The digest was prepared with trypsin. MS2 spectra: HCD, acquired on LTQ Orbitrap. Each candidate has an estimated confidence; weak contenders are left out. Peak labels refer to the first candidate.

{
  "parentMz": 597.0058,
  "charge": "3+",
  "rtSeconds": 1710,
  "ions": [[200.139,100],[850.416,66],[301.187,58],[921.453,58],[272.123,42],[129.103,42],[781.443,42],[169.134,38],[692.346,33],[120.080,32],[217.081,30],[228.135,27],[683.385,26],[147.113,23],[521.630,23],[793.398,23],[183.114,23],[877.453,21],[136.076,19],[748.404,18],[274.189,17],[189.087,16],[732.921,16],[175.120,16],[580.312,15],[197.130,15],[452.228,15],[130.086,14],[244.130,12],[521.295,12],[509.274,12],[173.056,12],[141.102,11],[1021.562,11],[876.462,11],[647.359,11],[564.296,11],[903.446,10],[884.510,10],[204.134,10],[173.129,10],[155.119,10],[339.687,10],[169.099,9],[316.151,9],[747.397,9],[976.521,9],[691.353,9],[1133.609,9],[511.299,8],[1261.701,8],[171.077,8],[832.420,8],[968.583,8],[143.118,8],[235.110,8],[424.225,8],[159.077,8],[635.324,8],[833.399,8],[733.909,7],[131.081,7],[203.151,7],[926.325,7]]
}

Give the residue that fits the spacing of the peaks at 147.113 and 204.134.
The observed gap, 57.021, agrees with the residue mass of glycine (G), 57.021.

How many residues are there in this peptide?
17 amino acid residues.

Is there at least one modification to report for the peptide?
No.

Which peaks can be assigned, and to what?
147.113,y1+
204.134,y2+
301.187,y3+
884.510,y8+
1021.562,y9+
511.299,y9++
683.385,y13++
732.921,y14++
781.443,y15++
521.295,y15+++
228.135,b2+
129.103,y1-H2O+
130.086,y1-NH3+
200.139,a2+
244.130,VGS internal
452.228,TVHN internal

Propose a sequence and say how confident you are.
NIPVGSTVHNVELKPGK
Match probability: 0.99